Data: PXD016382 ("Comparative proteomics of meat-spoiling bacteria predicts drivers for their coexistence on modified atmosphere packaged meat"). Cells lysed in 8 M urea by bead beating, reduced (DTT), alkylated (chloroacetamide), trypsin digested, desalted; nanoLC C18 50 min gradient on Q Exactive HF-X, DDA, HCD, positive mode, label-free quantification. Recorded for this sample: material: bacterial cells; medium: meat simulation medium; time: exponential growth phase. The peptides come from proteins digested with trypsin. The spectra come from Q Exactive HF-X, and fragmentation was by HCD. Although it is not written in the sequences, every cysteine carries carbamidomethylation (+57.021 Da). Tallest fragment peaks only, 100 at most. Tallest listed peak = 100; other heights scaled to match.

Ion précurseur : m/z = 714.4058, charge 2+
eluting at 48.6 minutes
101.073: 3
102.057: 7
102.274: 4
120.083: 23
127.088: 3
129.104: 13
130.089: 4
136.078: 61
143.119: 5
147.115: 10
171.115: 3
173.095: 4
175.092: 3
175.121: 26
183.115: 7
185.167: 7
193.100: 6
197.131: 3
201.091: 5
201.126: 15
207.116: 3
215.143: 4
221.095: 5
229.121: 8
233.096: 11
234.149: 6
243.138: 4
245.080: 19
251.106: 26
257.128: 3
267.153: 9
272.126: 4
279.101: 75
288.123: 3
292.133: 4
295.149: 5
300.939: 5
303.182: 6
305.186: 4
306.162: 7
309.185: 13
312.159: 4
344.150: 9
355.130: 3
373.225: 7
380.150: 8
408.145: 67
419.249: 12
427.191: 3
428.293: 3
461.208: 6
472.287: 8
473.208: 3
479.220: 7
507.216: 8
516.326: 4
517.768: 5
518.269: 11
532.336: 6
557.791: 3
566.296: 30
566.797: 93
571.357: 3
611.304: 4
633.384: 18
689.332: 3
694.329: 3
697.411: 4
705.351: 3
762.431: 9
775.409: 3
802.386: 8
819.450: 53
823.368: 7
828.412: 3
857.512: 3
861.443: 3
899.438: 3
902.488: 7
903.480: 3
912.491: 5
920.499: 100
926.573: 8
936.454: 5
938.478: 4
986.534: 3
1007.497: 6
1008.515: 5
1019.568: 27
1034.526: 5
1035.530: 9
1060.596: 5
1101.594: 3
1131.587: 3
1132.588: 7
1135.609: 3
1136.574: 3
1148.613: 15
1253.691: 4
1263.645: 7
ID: AVRDELVEVIER 0.90
Theoretical neutral mass: 1426.7780 Da
Matched intensity: 6%
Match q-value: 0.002
Source protein: Fe-S cluster assembly protein SufD (sufD, A0AAW9JWN3)
Location: 413-424
Protein's organism: Carnobacterium maltaromaticum
Neutral mass: 1426.797 Da
Peaks accounted for: {"imm E": 102.057, "a2": 143.119, "b2": 171.115, "y1": 175.121, "y4": 516.326, "y7": 857.512, "b8": 912.491, "y9": 1101.594, "b11": 1253.691}
Probably mixed in: YDEVTGETILMR/2 at m/z 713.86, with b2 279.101, y2 306.162, b3 408.145, y3 419.249, b4 507.216, y4 532.336, y5 633.384, y6 762.431, y7 819.450, y8 920.499, y9 1019.568, y10 1148.613, y11 1263.645